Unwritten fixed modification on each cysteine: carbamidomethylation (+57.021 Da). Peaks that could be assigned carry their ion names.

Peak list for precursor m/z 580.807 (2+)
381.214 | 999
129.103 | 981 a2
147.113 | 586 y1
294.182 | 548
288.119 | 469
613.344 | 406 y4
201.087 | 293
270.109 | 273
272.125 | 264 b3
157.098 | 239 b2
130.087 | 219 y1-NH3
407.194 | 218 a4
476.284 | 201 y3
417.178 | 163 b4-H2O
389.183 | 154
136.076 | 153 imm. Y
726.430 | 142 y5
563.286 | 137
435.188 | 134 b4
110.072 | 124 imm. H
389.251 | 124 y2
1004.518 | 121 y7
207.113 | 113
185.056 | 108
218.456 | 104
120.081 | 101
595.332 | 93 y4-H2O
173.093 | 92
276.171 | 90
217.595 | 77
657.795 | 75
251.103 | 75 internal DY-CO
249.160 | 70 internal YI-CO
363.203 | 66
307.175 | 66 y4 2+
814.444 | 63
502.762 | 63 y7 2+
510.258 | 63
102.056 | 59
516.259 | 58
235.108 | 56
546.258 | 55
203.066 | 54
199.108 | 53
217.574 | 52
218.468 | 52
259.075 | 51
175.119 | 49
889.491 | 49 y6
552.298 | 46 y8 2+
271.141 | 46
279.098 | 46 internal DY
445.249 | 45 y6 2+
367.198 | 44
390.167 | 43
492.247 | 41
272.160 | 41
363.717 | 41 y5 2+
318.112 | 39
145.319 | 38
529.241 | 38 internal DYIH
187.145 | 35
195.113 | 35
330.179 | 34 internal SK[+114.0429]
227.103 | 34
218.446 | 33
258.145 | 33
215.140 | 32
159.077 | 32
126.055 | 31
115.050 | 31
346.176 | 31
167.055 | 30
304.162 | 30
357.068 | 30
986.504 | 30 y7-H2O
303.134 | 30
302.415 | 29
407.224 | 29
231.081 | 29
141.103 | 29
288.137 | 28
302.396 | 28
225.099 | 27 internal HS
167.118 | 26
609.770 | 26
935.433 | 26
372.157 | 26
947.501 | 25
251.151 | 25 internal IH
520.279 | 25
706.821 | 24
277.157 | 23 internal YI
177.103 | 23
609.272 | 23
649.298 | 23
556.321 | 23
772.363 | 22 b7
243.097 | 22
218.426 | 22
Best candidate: GVDYIHSK[+114.0429]K
Estimated probability: 0.99
PTMs: a diglycine remnant of ubiquitin on K8
Chemical formula: C51H81N15O16
Calculated mass: 1159.5986 Da
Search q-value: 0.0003
Taxon: Homo sapiens
Residues whose order the peaks leave open: none

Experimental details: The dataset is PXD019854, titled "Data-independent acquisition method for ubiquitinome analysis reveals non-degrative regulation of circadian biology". Source organism: Homo sapiens. Experimental condition: strain: U2OS; material: cells; treatment: MG132 (proteasome inhibitor); dose: 10 µM; time: 4 h; medium: DMEM with 10% fetal bovine serum; extract: diGly (K-ε-GG) antibody enrichment; fraction: pool P2. The proteins underwent trypsin digestion. Acquired on Q Exactive with HCD.